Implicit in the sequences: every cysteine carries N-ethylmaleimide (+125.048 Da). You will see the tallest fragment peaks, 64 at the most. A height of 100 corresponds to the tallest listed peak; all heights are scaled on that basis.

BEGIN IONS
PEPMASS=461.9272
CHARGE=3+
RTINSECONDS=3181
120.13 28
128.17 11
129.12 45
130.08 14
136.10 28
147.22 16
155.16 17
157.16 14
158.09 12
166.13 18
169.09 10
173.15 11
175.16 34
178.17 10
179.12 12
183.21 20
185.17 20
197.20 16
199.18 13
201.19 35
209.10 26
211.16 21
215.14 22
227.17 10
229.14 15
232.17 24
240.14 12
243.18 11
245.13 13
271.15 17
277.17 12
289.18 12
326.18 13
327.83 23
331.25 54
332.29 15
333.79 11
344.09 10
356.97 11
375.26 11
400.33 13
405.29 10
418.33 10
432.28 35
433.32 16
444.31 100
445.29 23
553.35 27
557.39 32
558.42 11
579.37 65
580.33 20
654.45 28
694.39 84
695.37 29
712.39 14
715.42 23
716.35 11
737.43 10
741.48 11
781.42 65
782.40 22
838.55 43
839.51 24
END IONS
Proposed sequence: (ac)-VM(ox)EKPSPLLVGR (prob. 99%)
Residues the ladder does not order: V1-M2, E3-K4
Assigned peaks: 175.16 y1, 232.17 y2, 331.25 y3, 444.31 y4, 557.39 y5, 654.45 y6, 327.83 y6++, 741.48 y7, 838.55 y8, 289.18 b2, 157.16 y1-H2O, 215.14 y2-NH3, 271.15 b2-H2O, 712.39 b6-H2O, 445.29 y4 iso1, 558.42 y5 iso1, 839.51 y8 iso1

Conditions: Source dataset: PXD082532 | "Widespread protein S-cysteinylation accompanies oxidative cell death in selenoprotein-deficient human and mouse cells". The study covers Homo sapiens and Mus musculus. Recorded for this sample: extract: in-gel tryptic digest. The digesting enzyme was trypsin. Spectra were recorded on Orbitrap Fusion Lumos using HCD fragmentation. Fragment masses are of low resolution, good to about 0.5 m/z.